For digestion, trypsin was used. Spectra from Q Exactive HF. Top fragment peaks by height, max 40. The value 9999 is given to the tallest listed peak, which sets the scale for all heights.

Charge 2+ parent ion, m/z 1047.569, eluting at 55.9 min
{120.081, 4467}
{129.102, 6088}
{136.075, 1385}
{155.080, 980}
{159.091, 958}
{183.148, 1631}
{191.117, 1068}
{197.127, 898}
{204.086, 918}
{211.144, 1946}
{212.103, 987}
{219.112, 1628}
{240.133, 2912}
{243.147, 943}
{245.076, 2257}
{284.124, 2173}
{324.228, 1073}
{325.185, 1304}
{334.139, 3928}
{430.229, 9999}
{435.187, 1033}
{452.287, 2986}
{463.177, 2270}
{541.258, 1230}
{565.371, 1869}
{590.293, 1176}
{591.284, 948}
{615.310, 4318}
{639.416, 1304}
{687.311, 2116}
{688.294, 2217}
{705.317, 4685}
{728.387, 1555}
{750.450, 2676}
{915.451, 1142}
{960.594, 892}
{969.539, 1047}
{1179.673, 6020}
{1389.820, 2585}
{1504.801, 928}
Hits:
1. FADEKNPIPLLQIGQPGEK	99%
Modifications: none; Theoretical neutral mass: 2093.1157 Da; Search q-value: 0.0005; Precursor neutral mass: 2093.123 Da
Identified fragments: 430.23 (y4), 615.31 (y6), 728.39 (y7), 969.54 (y9), 1179.67 (y11), 1389.82 (y13), 219.11 (b2), 334.14 (b3), 463.18 (b4), 591.28 (b5), 705.32 (b6), 915.45 (b8), 129.10 (y1-H2O), 541.26 (y5-NH3), 687.31 (b6-H2O), 688.29 (b6-NH3), 191.12 (a2), 435.19 (a4), 155.08 (internal PG), 183.15 (internal PI-CO), 211.14 (internal PI), 212.10 (internal NP), 243.15 (internal KN), 245.08 (internal DE), 284.12 (internal PGE), 324.23 (internal IPL), 325.19 (internal NPI), 452.29 (internal PLLQ), 565.37 (internal PLLQI), 120.08 (immonium F)